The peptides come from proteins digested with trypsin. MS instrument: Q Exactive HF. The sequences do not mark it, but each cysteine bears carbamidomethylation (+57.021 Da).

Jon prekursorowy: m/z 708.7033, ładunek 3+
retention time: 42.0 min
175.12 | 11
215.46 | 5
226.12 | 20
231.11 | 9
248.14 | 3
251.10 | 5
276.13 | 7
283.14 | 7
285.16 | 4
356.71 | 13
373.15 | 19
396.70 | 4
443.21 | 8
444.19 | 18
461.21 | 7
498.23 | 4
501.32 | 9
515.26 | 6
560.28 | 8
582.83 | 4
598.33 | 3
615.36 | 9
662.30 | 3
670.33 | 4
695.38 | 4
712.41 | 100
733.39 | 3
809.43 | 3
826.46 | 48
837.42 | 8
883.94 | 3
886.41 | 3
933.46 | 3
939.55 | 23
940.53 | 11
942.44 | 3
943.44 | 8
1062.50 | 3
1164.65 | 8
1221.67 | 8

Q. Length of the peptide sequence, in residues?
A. Residues: 20.

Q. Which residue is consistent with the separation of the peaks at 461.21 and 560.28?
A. The match is valine (V): gap 99.07, residue mass 99.07.

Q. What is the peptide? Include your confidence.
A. {"QFNAVQNTGPQLNPNGGVIR": "99%"}

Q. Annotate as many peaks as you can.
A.
m/z 175.12: y1
m/z 501.32: y5
m/z 615.36: y6
m/z 712.41: y7
m/z 356.71: y7²⁺
m/z 826.46: y8
m/z 939.55: y9
m/z 1164.65: y11
m/z 582.83: y11²⁺
m/z 1221.67: y12
m/z 276.13: b2
m/z 461.21: b4
m/z 560.28: b5
m/z 598.33: y6-NH3
m/z 695.38: y7-NH3
m/z 809.43: y8-NH3
m/z 373.15: b3-NH3
m/z 443.21: b4-H2O
m/z 444.19: b4-NH3
m/z 670.33: b6-H2O
m/z 886.41: b8-NH3
m/z 942.44: b9-H2O
m/z 943.44: b9-NH3
m/z 248.14: a2
m/z 226.12: int(PQ)
m/z 283.14: int(GPQ)
m/z 285.16: int(NAV)

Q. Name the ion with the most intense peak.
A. Peak m/z 712.41 -> y7: the last 7 residues (PNGGVIR), charge 1+.

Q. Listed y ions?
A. y1, y5, y6, y7, y8, y9, y11 and y12.

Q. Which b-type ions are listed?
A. b2, b4 and b5.

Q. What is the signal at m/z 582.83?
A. m/z: 582.83 | Ion: y11²⁺ | Description: the last 11 residues (PQLNPNGGVIR), charge 2+